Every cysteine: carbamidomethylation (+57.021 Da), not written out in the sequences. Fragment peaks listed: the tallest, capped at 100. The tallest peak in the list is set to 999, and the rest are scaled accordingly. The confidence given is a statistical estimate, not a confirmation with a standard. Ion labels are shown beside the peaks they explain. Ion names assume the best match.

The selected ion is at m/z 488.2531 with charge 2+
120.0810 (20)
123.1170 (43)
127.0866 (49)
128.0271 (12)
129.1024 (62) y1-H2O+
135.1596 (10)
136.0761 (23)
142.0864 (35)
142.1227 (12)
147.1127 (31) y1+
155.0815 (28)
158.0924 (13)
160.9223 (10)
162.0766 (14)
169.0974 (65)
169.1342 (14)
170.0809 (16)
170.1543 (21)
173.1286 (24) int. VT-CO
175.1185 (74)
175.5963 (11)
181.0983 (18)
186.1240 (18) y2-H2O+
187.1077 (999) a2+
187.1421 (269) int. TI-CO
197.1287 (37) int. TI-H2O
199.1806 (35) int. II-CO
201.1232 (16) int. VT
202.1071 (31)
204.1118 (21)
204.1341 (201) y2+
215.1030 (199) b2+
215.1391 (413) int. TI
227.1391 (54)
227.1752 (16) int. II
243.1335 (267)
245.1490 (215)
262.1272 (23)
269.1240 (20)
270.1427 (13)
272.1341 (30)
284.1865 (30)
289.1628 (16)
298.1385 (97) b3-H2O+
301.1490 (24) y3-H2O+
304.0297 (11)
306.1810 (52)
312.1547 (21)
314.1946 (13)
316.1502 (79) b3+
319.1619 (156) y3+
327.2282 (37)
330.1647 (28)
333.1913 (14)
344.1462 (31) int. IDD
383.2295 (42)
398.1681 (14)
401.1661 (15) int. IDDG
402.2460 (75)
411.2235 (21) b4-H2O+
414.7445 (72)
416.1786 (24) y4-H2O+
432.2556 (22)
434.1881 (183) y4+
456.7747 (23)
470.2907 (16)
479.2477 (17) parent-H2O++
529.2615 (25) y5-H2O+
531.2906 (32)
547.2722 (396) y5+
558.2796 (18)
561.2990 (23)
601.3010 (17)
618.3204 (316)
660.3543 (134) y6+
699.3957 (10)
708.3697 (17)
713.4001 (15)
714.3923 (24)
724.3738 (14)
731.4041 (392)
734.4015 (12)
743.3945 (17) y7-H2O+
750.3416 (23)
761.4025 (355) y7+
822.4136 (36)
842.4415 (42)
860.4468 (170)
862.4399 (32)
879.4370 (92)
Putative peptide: DVTIIDDGK
Confidence: 99%
Modified residues: none | Calculated monoisotopic mass: 974.4920 Da | Bonds covered: 7 of 8 | From protein: Proline/betaine transporter (proP, P0C0L8) | Residues: 14-22 | Taxon: Escherichia coli | Precursor neutral mass: 974.492 Da
Likely co-fragmented peptide: IEISELNR/2 at m/z 487.27, with y1+ at 175.12, b2+ at 243.13, y2+ at 289.16, y3+ at 402.25, y4+ at 531.29, y5+ at 618.32, y6+ at 731.40, y7+ at 860.45

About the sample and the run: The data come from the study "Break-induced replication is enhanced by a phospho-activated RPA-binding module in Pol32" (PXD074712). The study's record names Escherichia coli and Saccharomyces cerevisiae. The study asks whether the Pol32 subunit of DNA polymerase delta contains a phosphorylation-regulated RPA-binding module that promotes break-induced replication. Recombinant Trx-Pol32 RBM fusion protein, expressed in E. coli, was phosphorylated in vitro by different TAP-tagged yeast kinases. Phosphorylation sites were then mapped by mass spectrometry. Sample details: material: recombinant Trx-Pol32 RBM (aa 248-264) fusion protein expressed in E. coli; treatment: in vitro kinase reaction with TAP-tagged Cka2. Protease for the digest: trypsin. Instrument: Orbitrap Exploris 480 (fragmentation by HCD).